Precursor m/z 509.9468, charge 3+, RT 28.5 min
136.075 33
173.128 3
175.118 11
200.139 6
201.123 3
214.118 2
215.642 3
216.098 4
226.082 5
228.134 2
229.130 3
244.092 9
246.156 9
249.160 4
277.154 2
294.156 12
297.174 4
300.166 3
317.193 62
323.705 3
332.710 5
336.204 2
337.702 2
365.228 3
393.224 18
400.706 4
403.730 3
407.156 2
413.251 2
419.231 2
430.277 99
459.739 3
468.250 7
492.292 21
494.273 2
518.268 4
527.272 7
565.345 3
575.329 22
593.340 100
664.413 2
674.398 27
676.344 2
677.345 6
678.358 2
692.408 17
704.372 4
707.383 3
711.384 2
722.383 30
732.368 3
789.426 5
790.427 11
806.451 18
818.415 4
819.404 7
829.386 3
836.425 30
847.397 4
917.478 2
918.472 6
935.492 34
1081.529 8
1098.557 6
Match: GVHVVTVNEYLAAR - near certain
Modifications: none; Elemental formula: C68H110N20O20; Matched intensity: 90%; Taxon: Ferrimicrobium acidiphilum; Precursor neutral mass: 1526.819 Da
Annotated peaks: 136.075 imm(Y) | 173.128 internal VT-28 | 175.118 y1 | 201.123 internal VT | 214.118 internal VN | 215.642 y4^2 | 216.098 internal NE-28 | 226.082 internal NE-18 | 229.130 y2-17 | 244.092 internal NE | 246.156 y2 | 249.160 internal YL-28 | 277.154 internal YL | 294.156 b3 | 297.174 b6^2 | 300.166 y3-17 | 317.193 y3 | 336.204 internal VHV | 337.702 b7-18^2 | 365.228 a4 | 393.224 b4 | 403.730 b8^2 | 407.156 internal NEY | 413.251 y4-17 | 419.231 internal YLAA | 430.277 y4 | 459.739 b9-17^2 | 468.250 b9^2 | 492.292 b5 | 565.345 a6 | 575.329 b6-18 | 593.340 b6 | 664.413 a7 | 674.398 b7-18 | 692.408 b7 | 704.372 y6-18 | 722.383 y6 | 789.426 b8-17 | 806.451 b8 | 818.415 y7-18 | 819.404 y7-17 | 836.425 y7 | 917.478 b9-18 | 918.472 b9-17 | 935.492 b9 | 1081.529 b10-17 | 1098.557 b10

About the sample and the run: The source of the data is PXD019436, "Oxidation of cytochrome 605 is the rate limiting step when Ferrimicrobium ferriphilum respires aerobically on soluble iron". In terms of species, the sample is from Ferrimicrobium acidiphilum DSM 19497. Conditions of this sample: strain: DSM 19497; material: cells. Digestion: trypsin. How were the spectra acquired? On Orbitrap Fusion, using HCD.